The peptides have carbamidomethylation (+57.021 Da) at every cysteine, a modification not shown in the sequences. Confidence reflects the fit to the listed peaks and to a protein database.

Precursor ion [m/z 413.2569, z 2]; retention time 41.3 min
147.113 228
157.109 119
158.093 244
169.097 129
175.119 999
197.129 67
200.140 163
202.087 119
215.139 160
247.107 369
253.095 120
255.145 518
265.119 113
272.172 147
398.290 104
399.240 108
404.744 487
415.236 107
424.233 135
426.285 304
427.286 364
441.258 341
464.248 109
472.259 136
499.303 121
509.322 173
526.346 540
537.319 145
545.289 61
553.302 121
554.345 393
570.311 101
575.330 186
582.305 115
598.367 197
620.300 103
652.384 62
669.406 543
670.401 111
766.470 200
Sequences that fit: {"RAVNLPR": "99%"}
Calculated monoisotopic mass: 824.4981 Da; Precursor mass error: +1.4 ppm; Intensity explained: 56%; Bond coverage: 6 of 6; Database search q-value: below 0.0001; Source protein: Phosphatidylinositol 4-phosphate 3-kinase C2 domain-containing subunit alpha (PIK3C2A, O00443); Position in protein: 605-611; Protein's organism: Homo sapiens; Precursor neutral mass: 824.499 Da
Labelled peaks: y1 (175.12), y2 (272.17), y4 (499.30), y5 (598.37), y6 (669.41), b4 (441.26), b5 (554.35), y1-H2O (157.11), y1-NH3 (158.09), y2-NH3 (255.15), y6-NH3 (652.38), b4-NH3 (424.23), b5-NH3 (537.32), a5 (526.35), precursor-NH3++ (404.74)

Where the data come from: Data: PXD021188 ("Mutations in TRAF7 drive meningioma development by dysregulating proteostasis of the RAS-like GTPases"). The sample was obtained from Homo sapiens. The study asks how loss of the E3 ubiquitin ligase TRAF7, mutated in meningioma, rewires the proteome of primary meningeal cells. These shotgun proteome runs likely compare TRAF7 knockdown (shTRAF7) with GFP control knockdown (shGFP), in triplicate. Sample details: material: primary meningeal cells; extract: tryptic digest, total proteome. For digestion, trypsin was used. The instrument was Q Exactive HF.